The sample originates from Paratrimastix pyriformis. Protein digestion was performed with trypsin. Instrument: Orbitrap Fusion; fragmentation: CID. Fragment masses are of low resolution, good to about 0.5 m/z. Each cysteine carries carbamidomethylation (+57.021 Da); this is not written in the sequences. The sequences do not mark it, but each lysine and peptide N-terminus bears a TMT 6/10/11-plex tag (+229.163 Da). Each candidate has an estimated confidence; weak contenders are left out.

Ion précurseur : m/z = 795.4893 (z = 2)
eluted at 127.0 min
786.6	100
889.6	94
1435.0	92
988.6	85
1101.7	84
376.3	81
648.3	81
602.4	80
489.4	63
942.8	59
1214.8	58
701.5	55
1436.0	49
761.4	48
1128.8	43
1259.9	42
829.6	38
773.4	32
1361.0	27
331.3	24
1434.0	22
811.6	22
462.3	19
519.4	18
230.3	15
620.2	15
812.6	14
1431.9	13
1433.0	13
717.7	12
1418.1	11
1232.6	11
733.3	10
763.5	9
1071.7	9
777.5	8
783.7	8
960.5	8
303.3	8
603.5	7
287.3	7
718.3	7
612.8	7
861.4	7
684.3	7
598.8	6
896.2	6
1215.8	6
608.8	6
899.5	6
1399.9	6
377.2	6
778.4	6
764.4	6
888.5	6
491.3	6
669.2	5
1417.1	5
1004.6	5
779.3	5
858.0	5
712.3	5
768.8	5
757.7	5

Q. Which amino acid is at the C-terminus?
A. Lysine, K.

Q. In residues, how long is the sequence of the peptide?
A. The peptide is 10 residues long.

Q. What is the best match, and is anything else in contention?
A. {"TMGELQVLLK": "confident"}

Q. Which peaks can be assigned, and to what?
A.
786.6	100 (p-H2O^2)
889.6	94 (b6)
1435.0	92 (?)
988.6	85 (b7)
1101.7	84 (b8)
376.3	81 (y1)
648.3	81 (b4)
602.4	80 (y3)
489.4	63 (y2)
942.8	59 (y6)
1214.8	58 (b9)
701.5	55 (y4)
1436.0	49 (?)
761.4	48 (b5)
1128.8	43 (y8)
1259.9	42 (y9)
829.6	38 (y5)
773.4	32 (?)
1361.0	27 (?)
331.3	24 (b1)
1434.0	22 (?)
811.6	22 (y5-H2O)
462.3	19 (b2)
519.4	18 (b3)
230.3	15 (?)
620.2	15 (a4)
812.6	14 (y5-H2O iso1)
1431.9	13 (?)
1433.0	13 (?)
717.7	12 (?)
1418.1	11 (?)
1232.6	11 (?)
733.3	10 (?)
763.5	9 (?)
1071.7	9 (y7)
777.5	8 (?)
783.7	8 (?)
960.5	8 (?)
303.3	8 (a1)
603.5	7 (y3 iso1)
287.3	7 (?)
718.3	7 (?)
612.8	7 (?)
861.4	7 (?)
684.3	7 (?)
598.8	6 (?)
896.2	6 (?)
1215.8	6 (b9 iso1)
608.8	6 (?)
899.5	6 (?)
1399.9	6 (?)
377.2	6 (y1 iso1)
778.4	6 (?)
764.4	6 (?)
888.5	6 (?)
491.3	6 (a3)
669.2	5 (?)
1417.1	5 (?)
1004.6	5 (?)
779.3	5 (?)
858.0	5 (?)
712.3	5 (?)
768.8	5 (?)
757.7	5 (?)

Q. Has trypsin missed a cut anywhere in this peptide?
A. There are none.

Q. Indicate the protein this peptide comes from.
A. arginine--tRNA ligase (PAPYR_3916, A0ABQ8UKX4), residues 210 to 219.